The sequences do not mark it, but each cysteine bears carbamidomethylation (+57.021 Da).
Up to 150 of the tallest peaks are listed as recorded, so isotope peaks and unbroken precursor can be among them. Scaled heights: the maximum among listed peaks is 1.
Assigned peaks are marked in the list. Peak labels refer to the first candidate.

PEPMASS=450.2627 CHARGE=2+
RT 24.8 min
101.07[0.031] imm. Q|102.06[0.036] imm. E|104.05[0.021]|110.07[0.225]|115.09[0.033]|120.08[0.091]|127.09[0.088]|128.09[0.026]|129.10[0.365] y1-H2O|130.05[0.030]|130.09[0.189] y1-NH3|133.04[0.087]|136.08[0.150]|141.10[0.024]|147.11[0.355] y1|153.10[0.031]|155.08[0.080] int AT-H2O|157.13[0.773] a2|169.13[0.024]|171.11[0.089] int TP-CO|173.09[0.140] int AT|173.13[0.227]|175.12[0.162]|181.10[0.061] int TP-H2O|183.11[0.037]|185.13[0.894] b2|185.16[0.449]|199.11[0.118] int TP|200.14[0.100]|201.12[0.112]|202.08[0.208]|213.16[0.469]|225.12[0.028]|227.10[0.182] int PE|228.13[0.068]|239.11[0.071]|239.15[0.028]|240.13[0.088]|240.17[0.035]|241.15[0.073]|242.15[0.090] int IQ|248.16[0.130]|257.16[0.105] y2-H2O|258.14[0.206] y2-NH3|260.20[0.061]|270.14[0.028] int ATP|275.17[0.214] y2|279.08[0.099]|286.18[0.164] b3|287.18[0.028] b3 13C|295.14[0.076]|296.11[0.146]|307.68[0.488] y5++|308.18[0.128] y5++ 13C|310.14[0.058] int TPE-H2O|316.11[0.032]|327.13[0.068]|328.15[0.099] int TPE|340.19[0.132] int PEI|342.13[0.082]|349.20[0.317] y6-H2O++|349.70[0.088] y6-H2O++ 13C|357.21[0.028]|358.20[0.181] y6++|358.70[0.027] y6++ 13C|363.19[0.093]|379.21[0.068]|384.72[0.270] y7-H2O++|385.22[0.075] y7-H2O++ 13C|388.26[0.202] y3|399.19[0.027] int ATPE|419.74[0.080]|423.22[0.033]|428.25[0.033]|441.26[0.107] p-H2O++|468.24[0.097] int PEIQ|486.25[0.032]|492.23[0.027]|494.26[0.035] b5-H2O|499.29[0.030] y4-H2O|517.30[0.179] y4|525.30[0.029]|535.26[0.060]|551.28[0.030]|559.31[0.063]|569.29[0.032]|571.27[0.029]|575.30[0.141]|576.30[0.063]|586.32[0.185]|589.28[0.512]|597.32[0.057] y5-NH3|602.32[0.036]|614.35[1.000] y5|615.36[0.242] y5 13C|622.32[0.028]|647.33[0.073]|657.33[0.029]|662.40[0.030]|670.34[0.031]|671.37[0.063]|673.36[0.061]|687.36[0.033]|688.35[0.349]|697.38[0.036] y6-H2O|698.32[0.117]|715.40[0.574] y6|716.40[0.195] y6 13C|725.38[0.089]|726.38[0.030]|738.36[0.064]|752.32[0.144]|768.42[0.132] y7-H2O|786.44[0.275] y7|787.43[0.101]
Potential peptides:
#1 LATPEIQK: 99%
Calculated monoisotopic mass: 898.5124 Da
Explained intensity: 59%
From protein: Uncharacterized protein (BN1205_003050, V4ZGE3)
Position in protein: 982-989
Organism: Toxoplasma gondii
Precursor neutral mass: 898.511 Da
Residues whose order the peaks leave open: none

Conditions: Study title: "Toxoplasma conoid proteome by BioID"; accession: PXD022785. Organism of origin: Toxoplasma gondii RH. Recorded for this sample: strain: RH Δku80 TATi; material: tachyzoites; treatment: biotin; dose: 150 µM; time: 24 h; medium: ED1 medium in human foreskin fibroblasts; extract: streptavidin pulldown. Digestion was done with trypsin. Spectra were acquired on Q Exactive.